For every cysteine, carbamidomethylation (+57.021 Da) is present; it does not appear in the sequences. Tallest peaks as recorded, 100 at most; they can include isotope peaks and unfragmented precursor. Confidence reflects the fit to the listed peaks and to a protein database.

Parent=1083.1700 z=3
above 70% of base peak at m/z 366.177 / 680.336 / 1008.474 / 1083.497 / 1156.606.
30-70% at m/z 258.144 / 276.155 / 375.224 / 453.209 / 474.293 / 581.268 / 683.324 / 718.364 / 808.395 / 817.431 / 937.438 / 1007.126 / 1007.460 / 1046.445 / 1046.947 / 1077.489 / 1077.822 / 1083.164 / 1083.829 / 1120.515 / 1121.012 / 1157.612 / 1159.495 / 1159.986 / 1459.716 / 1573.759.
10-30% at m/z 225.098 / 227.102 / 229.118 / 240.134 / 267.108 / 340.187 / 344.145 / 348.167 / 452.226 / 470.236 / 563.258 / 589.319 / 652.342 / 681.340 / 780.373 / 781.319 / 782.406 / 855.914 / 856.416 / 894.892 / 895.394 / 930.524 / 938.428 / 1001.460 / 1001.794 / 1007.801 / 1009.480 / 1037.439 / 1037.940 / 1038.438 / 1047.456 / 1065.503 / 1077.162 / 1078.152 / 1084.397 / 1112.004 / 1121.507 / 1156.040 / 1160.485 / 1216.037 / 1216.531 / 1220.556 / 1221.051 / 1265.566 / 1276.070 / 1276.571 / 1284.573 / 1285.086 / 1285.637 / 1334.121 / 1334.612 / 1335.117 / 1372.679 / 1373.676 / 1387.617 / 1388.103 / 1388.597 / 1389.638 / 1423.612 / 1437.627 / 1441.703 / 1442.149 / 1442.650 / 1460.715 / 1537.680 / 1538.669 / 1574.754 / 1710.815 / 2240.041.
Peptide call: VEHSQVQEAPSSEEHNSSEPEIVEDVVEK [0.99]
PTMs: none | Elemental formula: C135H211N37O56 | Theoretical neutral mass: 3246.4800 Da | Error: +2.5 ppm | Intensity explained: 87% | Bond coverage: 20 of 28 | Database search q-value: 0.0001 | Source protein: 32 kDa GBP (lec-2, Q20684) | Precursor neutral mass: 3246.488 Da | Order taken from the database: V1-E2, P10-E14, S18-E19, P20-E21, E28-K29
Annotated peaks:
225.098 → HS internal
227.102 → EP internal
229.118 → b2
258.144 → y2-H2O
267.108 → EH internal
276.155 → y2
340.187 → PEI internal
344.145 → VED internal
348.167 → b3-H2O
366.177 → b3
375.224 → y3
452.226 → HSQV internal
453.209 → b4
474.293 → y4
563.258 → b5-H2O
581.268 → b5
589.319 → y5
652.342 → a6
680.336 → b6
681.340 → b6+i
683.324 → PEIVED internal
718.364 → y6
808.395 → b7
817.431 → y7
855.914 → y15^2
856.416 → y15^2+i
894.892 → b16^2
895.394 → b16^2+i
930.524 → y8
937.438 → b8
1007.126 → y27^3
1007.460 → y27^3+i
1007.801 → y27^3+2i
1008.474 → b9
1009.480 → b9+i
1037.439 → b19-H2O^2
1037.940 → b19-H2O^2+i
1038.438 → b19-H2O^2+2i
1046.445 → b19^2
1046.947 → b19^2+i
1047.456 → b19^2+2i
1077.162 → p-H2O^3
1077.489 → p-NH3^3
1077.822 → p-NH3^3+i
1078.152 → p-NH3^3+2i
1083.164 → p^3
1083.497 → p^3+i
1083.829 → p^3+2i
1120.515 → y20^2
1121.012 → y20^2+i
1121.507 → y20^2+2i
1156.040 → y21^2
1156.606 → y10
1157.612 → y10+i
1159.495 → b21^2
1216.037 → b22^2
1216.531 → b22^2+i
1220.556 → y22^2
1221.051 → y22^2+i
1265.566 → b23^2
1276.070 → y23-NH3^2
1276.571 → y23-NH3^2+i
1284.573 → y23^2
1285.086 → y23^2+i
1334.121 → y24^2
1334.612 → y24^2+i
1335.117 → y24^2+2i
1372.679 → y12
1373.676 → y12+i
1387.617 → b25^2
1389.638 → y25-NH3^2
1441.703 → y13-H2O
1459.716 → y13
1460.715 → y13+i
1537.680 → b14
1573.759 → y14
1574.754 → y14+i
1710.815 → y15
2240.041 → y20

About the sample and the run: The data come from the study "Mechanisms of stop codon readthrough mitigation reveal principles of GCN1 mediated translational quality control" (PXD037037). The study covers Caenorhabditis elegans and Homo sapiens. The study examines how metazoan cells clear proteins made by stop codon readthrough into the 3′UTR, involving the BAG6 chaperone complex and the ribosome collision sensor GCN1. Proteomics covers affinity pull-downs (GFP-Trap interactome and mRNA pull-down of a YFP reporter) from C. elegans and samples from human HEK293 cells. Proteins were cut into peptides with trypsin. The instrument was Q Exactive HF, and the fragmentation method was HCD.